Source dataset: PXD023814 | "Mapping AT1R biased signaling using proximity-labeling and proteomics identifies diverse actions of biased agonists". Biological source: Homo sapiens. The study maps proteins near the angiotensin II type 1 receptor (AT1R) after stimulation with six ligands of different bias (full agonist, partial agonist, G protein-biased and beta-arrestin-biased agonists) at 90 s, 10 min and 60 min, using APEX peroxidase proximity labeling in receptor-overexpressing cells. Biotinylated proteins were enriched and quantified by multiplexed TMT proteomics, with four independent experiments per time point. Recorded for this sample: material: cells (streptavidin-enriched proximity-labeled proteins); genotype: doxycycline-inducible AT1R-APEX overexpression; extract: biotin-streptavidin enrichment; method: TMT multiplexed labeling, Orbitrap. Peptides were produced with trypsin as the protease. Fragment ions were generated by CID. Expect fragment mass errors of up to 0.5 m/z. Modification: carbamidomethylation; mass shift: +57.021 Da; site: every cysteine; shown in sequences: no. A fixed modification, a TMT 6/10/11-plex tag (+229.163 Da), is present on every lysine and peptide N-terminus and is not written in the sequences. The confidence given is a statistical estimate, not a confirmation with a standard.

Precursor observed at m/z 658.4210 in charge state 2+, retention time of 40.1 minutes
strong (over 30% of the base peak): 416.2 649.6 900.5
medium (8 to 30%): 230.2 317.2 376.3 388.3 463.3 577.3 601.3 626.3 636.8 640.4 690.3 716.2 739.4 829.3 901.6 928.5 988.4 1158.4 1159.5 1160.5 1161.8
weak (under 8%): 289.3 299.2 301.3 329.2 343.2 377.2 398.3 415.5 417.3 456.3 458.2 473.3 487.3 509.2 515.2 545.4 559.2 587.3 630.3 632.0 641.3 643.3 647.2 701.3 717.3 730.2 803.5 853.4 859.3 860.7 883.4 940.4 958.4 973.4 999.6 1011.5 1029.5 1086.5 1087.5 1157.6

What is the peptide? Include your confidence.
SVPLLNSK
Est. probability: 99%

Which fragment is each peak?
376.3 is y1 | 463.3 is y2 | 577.3 is y3 | 690.3 is y4 | 803.5 is y5 | 900.5 is y6 | 999.6 is y7 | 317.2 is b1 | 416.2 is b2 | 626.3 is b4 | 739.4 is b5 | 853.4 is b6 | 940.4 is b7 | 883.4 is y6-NH3 | 398.3 is b2-H2O | 289.3 is a1 | 388.3 is a2 | 649.6 is p-H2O++ | 377.2 is y1 M+1 | 417.3 is b2 M+1 | 901.6 is y6 M+1

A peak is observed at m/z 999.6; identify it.
m/z 999.6 is labelled y7, which refers to the last 7 residues (VPLLNSK), charge 1+.

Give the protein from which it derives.
Acetyl-CoA carboxylase 1 (ACACA, Q13085), residues 1909 to 1916.

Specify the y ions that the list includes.
y1, y2, y3, y4, y5, y6 and y7.